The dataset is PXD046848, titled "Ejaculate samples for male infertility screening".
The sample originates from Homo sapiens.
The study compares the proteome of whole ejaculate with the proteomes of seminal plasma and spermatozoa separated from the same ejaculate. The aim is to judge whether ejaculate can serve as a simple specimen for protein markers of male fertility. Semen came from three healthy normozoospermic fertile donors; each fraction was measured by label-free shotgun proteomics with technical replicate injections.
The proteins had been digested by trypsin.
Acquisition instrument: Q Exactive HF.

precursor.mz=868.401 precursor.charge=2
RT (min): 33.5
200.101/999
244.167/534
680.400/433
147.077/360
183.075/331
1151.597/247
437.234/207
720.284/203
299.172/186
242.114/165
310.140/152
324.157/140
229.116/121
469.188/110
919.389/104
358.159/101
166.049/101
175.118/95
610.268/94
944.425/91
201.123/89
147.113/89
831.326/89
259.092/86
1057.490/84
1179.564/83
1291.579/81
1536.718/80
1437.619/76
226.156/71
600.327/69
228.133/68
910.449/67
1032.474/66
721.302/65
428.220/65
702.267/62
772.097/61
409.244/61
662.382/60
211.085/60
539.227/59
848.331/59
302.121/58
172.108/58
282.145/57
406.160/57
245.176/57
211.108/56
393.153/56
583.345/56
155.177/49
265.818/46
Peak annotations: b2+ 200.10; y1+ 147.08; b2-NH3+ 183.08; y6+ 720.28; b3+ 299.17; y2+ 310.14; int(VE) 229.12; y8+ 919.39; int(VEE) 358.16; int(VE-CO) 201.12; y7-NH3+ 831.33; int(EE) 259.09; y10+ 1179.56; y11-NH3+ 1291.58; y13+ 1536.72; y12+ 1437.62; int(QV) 228.13; y9+ 1032.47; b4+ 428.22; a2+ 172.11; b3-NH3+ 282.15; int(EEF) 406.16; int(VE-H2O) 211.11
Peptide call: AQVEEFLAQHGSEYQ
Reliability: high
Molecular formula: C76H110N20O27
Monoisotopic mass: 1734.7849 Da
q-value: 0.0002
Protein match: Procollagen-lysine,2-oxoglutarate 5-dioxygenase 1 (PLOD1, Q02809)
Protein positions: 331-345
Organism: Homo sapiens
Peptide ends: one end was not made by the enzyme
Order not shown by the fragments: A1-Q2, A8-Q9, H10-E13